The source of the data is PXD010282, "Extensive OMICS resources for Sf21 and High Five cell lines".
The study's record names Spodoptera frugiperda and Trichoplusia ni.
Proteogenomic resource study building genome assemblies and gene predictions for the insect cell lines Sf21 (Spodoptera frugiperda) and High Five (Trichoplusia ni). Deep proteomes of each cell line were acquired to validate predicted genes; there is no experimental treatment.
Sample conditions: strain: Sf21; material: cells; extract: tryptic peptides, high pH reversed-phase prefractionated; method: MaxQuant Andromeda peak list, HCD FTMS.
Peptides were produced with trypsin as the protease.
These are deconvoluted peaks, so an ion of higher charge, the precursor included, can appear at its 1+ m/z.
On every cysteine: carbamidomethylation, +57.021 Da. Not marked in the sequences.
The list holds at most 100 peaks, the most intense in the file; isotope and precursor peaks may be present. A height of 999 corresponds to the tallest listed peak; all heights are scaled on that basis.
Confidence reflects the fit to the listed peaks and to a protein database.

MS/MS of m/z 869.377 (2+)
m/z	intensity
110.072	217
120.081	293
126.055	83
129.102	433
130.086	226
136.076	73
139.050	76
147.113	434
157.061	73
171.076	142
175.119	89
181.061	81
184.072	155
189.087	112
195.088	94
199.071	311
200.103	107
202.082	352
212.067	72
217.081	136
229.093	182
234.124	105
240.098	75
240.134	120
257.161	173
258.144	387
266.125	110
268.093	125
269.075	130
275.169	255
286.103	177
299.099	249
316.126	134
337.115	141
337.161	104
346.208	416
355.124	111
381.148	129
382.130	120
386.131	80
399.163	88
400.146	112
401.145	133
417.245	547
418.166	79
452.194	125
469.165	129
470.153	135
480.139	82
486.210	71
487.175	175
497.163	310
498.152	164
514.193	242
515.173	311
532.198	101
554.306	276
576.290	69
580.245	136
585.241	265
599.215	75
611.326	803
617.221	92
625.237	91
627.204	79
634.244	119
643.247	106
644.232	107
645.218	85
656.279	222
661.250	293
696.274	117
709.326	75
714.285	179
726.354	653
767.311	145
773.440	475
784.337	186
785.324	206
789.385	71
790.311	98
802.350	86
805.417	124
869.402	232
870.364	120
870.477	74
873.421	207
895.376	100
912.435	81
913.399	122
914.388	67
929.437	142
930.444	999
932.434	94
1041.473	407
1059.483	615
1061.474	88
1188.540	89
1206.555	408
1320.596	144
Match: ESSNNFEGFN[Deamidated]GHAAQK (confidence 99%)
Modifications: deamidation on N10; Elemental formula: C73H104N22O28; Bond coverage: 13 of 15; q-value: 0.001; Precursor neutral mass: 1736.739 Da
Fragment annotation:
110.072 imm. H
120.081 imm. F
129.102 y1-H2O
130.086 y1-NH3
147.113 y1
184.072 internal SN-H2O
189.087 a2
195.088 internal GH
199.071 b2-H2O
200.103 internal AQ
202.082 internal SN
217.081 b2
229.093 internal NN
257.161 y2-H2O
258.144 y2-NH3
266.125 internal GHA
275.169 y2
286.103 b3-H2O
316.126 internal SNN
337.161 internal GHAA
346.208 y3
400.146 b4-H2O
417.245 y4
514.193 b5-H2O
515.173 b5-NH3
532.198 b5
554.306 y5
611.326 y6
661.250 b12^2
709.326 y7-NH3
726.354 y7
873.421 y8
930.444 y9
1041.473 y10-H2O
1059.483 y10
1188.540 y11-H2O
1206.555 y11
1320.596 y12